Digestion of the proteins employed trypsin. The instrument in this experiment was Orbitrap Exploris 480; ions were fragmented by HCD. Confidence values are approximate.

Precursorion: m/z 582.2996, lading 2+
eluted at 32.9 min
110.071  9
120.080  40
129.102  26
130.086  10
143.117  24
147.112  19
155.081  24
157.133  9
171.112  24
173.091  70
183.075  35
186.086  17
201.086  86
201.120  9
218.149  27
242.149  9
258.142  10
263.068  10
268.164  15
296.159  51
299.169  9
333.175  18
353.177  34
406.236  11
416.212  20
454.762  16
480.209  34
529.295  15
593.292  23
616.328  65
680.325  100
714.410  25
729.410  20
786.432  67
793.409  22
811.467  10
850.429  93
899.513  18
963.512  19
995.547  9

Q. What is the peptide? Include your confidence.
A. EALGLSIM[+15.9949]DAK
Confidence: 0.99

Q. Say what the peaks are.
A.
147.112	y1
218.149	y2
333.175	y3
480.209	y4
593.292	y5
680.325	y6
793.409	y7
850.429	y8
963.512	y9
201.086	b2
129.102	y1-H2O
130.086	y1-NH3
201.120	y2-NH3
416.212	y4-CH4SO
529.295	y5-CH4SO
616.328	y6-CH4SO
729.410	y7-CH4SO
786.432	y8-CH4SO
899.513	y9-CH4SO
183.075	b2-H2O
296.159	b3-H2O
353.177	b4-H2O
173.091	a2
143.117	int LG-CO
171.112	int LG
242.149	int ALG
258.142	int GLS
263.068	int M[+15.9949]D

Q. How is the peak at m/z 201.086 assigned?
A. m/z: 201.086 | Ion: b2 | Description: the first 2 residues (EA), charge 1+

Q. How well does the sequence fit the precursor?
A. By calculation the m/z is 582.3025, which means an error of -4.9 ppm.

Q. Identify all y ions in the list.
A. y1, y2, y3, y4, y5, y6, y7, y8 and y9.